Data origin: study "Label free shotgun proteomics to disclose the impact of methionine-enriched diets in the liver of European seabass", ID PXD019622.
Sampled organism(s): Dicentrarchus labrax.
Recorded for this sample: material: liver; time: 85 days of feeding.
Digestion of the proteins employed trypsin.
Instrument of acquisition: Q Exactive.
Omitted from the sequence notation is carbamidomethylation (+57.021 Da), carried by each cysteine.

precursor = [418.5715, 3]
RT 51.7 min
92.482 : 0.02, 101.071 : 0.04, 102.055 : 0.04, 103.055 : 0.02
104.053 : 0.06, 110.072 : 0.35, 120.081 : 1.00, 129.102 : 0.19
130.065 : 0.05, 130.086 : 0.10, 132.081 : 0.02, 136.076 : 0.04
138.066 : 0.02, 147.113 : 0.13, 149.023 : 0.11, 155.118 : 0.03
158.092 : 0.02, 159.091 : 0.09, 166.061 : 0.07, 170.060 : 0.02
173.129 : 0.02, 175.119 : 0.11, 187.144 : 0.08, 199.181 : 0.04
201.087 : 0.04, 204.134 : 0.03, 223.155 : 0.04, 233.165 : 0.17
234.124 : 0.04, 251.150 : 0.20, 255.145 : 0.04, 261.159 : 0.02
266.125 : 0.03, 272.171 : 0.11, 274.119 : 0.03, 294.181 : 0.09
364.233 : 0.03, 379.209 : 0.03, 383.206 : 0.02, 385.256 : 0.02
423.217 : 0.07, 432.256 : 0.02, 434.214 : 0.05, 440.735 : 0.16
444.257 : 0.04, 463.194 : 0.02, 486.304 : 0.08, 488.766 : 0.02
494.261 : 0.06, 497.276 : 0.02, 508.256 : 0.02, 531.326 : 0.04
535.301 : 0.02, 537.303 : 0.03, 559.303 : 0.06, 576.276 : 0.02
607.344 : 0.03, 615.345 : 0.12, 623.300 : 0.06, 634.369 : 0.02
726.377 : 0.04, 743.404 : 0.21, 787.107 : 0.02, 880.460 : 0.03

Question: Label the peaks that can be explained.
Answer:
| m/z | ion |
|---|---|
| 175.119 | y1+ |
| 272.171 | y2+ |
| 385.256 | y3+ |
| 486.304 | y4+ |
| 615.345 | y5+ |
| 743.404 | y6+ |
| 880.460 | y7+ |
| 440.735 | y7++ |
| 497.276 | y8++ |
| 261.159 | b2+ |
| 158.092 | y1-NH3+ |
| 255.145 | y2-NH3+ |
| 726.377 | y6-NH3+ |
| 488.766 | y8-NH3++ |
| 233.165 | a2+ |
| 223.155 | int LH-CO |
| 251.150 | int LH |
| 266.125 | int HQ |
| 364.233 | int LLH |
| 379.209 | int LHQ |
| 101.071 | immonium Q |
| 102.055 | immonium E |
| 110.072 | immonium H |
| 120.081 | immonium F |

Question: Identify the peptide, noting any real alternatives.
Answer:
  FLLHQETLPR, almost certain